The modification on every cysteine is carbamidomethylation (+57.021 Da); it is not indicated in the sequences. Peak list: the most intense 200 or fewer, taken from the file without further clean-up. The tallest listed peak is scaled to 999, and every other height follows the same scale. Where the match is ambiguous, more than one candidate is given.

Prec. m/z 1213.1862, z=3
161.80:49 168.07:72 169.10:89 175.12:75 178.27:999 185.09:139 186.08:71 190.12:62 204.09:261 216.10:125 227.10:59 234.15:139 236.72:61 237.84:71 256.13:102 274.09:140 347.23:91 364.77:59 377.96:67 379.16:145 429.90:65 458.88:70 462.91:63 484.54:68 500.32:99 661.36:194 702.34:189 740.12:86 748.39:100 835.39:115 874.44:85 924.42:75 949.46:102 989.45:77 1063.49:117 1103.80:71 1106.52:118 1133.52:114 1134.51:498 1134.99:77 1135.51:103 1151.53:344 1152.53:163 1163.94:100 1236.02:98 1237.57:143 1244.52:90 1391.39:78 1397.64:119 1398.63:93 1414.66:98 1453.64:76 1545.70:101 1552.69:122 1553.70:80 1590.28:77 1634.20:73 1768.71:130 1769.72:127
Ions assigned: none made
Peptide: no confident match
Precursor neutral mass: 3636.537 Da

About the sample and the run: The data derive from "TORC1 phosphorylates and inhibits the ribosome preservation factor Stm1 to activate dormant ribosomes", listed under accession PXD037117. Organisms in this study: Saccharomyces cerevisiae and Homo sapiens. Recorded for this sample: extract: phosphopeptides (Fe(III)-IMAC enrichment). Data were collected on Orbitrap Fusion Lumos.